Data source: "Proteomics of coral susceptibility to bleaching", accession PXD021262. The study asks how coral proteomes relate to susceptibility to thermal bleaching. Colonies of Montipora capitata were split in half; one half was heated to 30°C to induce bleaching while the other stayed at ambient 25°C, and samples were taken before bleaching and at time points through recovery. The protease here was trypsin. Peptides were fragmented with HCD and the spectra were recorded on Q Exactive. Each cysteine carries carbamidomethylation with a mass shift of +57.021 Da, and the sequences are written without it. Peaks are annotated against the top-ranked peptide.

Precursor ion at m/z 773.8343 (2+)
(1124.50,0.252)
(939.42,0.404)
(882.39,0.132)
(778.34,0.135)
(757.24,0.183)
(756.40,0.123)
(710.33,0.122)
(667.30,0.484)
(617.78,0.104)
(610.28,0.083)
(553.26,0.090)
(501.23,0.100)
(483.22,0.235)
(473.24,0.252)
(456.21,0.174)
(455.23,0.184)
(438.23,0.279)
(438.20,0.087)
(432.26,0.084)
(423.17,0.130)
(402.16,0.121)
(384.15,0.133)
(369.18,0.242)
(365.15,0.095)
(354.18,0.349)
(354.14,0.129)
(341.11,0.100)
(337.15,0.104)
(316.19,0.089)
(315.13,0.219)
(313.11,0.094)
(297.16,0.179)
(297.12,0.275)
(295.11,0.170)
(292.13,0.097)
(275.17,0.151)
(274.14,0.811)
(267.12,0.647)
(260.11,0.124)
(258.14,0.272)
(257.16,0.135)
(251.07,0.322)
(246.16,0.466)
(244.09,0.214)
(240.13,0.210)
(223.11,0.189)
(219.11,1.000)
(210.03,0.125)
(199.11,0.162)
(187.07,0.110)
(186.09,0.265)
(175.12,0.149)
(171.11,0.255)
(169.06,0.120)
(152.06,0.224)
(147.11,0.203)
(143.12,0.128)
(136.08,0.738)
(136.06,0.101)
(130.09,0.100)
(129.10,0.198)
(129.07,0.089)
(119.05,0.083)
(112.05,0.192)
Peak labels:
147.11	y1
275.17	y2
438.23	y3
553.26	y4
610.28	y5
667.30	y6
882.39	y8
939.42	y9
1124.50	y11
295.11	b2
423.17	b3
129.10	y1-H2O
130.09	y1-NH3
257.16	y2-H2O
258.14	y2-NH3
778.34	y7-NH3
617.78	y12-H2O++
267.12	a2
136.08	Imm-Y
Rank 1: YMQGQGSQGGDYQK
Probability: 99%
Elemental formula: C64H95N19O24S | Theoretical neutral mass: 1545.6518 Da | Error: +1.4 ppm | Bonds covered: 10 of 13 | Neutral mass: 1545.654 Da